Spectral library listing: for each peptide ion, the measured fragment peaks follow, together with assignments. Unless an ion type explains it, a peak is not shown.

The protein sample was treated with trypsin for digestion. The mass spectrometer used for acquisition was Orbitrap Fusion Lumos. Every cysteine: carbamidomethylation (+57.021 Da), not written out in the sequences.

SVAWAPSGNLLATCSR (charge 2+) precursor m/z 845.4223
159.091	0.20 imm W
159.113	0.05 a2+
171.112	0.01 VA internal
175.119	0.02 y1+
185.091	0.01 PS internal
187.107	0.06 b2+
240.134	0.03 b3-H2O+
258.146	0.07 b3+
262.151	0.01 y2+
329.163	0.02 AWA internal
356.155	0.02 PSGN internal
422.181	0.02 y3+
426.214	0.02 b4-H2O+
444.223	0.05 b4+
469.242	0.05 PSGNL internal
487.266	0.02 a5+
497.253	0.01 b5-H2O+
515.264	0.06 b5+
523.228	0.04 y4+
594.268	0.07 y5+
623.810	0.01 y12++
707.351	0.09 y6+
820.435	0.02 y7+
934.480	0.02 y8+
991.502	0.06 y9+
1078.528	0.07 y10+
1157.570	0.03 y11-H2O+
1158.560	0.04 y11-NH3+
1175.580	1.00 y11+
1246.615	0.24 y12+
1432.686	0.02 y13+
Confidence: 99%

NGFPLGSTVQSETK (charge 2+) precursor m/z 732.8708
120.081	0.42 imm F
129.102	0.02 y1-H2O+
144.077	0.09 a2+
147.112	0.02 y1+
172.071	0.33 b2+
183.149	0.18 PL-CO internal
211.144	0.07 PL internal
228.135	0.02 VQ internal
248.160	0.05 y2+
268.165	0.04 PLG internal
291.146	0.03 a3+
301.128	0.05 b3-H2O+
302.113	0.15 b3-NH3+
319.139	0.51 b3+
355.197	0.03 PLGS internal
416.191	0.01 b4+
456.245	0.03 PLGST internal
464.235	0.09 y4+
555.315	0.03 PLGSTV internal
575.268	0.05 y5-NH3+
592.293	0.12 y5+
691.361	0.08 y6+
792.409	0.07 y7+
879.440	0.08 y8+
918.447	0.04 y9-H2O+
936.462	0.49 y9+
1049.545	0.19 y10+
1128.586	0.12 y11-H2O+
1146.597	1.00 y11+
1293.675	0.03 y12+
Confidence: 99%

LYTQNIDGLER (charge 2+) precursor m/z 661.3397
101.071	0.04 imm Q
136.076	0.54 imm Y
175.119	0.16 y1+
201.123	0.11 ID-CO internal
212.103	0.04 TQ-H2O internal
229.117	0.11 ID internal
230.114	0.17 TQ internal
237.122	0.03 YT-CO internal
243.110	0.03 QN internal
249.159	0.65 a2+
265.117	0.06 YT internal
277.154	0.27 b2+
286.138	0.08 IDG internal
304.160	0.06 y2+
360.191	0.05 b3-H2O+
378.203	0.05 b3+
457.241	0.04 y4-NH3+
474.266	0.71 y4+
572.267	0.03 y5-NH3+
589.293	0.60 y5+
620.304	0.03 b5+
702.377	0.33 y6+
799.395	0.10 y7-NH3+
816.419	0.81 y7+
926.468	0.11 y8-H2O+
927.452	0.23 y8-NH3+
944.477	0.37 y8+
1001.497	0.04 b9-NH3+
1027.506	0.08 y9-H2O+
1045.525	1.00 y9+
1190.575	0.11 y10-H2O+
1208.589	0.11 y10+
Confidence: 99%

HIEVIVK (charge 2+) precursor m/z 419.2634
110.071	0.68 imm H
129.102	0.36 y1-H2O+
130.086	0.35 y1-NH3+
147.113	0.44 y1+
185.164	0.05 VI-CO internal
201.122	0.03 EV-CO internal
211.107	0.02 EV-H2O internal
213.160	0.04 VI internal
223.155	0.46 a2+
228.170	0.06 y2-H2O+
229.117	0.10 EV internal
243.133	0.09 IE internal
246.181	0.29 y2+
251.150	0.47 b2+
342.203	0.24 IEV internal
359.265	0.07 y3+
362.181	0.19 b3-H2O+
380.192	0.33 b3+
441.271	0.03 EVIV internal
451.266	0.12 a4+
455.287	0.05 IEVI internal
458.331	0.03 y4+
479.260	1.00 b4+
564.346	0.12 a5+
587.376	0.11 y5+
592.343	0.42 b5+
700.460	0.05 y6+
Confidence: 99%

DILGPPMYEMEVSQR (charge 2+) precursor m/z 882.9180
127.087	0.11 GP-CO internal
155.081	0.06 GP internal
175.119	0.05 y1+
195.112	0.01 PP internal
201.105	0.04 PM-CO internal
201.123	0.30 a2+
216.097	0.01 SQ internal
229.099	0.03 PM internal
229.120	0.15 b2+
252.134	0.04 GPP internal
293.112	0.01 YE internal
303.178	0.02 y2+
324.191	0.01 b3-H2O+
326.151	0.03 PPM internal
342.202	0.02 b3+
373.179	0.01 y3-NH3+
390.209	0.08 y3+
392.161	0.01 PMY internal
399.224	0.02 b4+
489.280	0.09 y4+
521.209	0.02 PMYE internal
674.803	0.01 y11-H2O++
675.289	0.02 y11-NH3++
749.361	0.15 y6+
781.288	0.02 PMYEME internal
878.402	0.16 y7+
1041.465	0.31 y8+
1172.506	0.16 y9+
1252.539	0.01 y10-NH3+
1269.557	0.73 y10+
1366.611	1.00 y11+
1423.626	0.28 y12+
1536.717	0.02 y13+
Confidence: 99%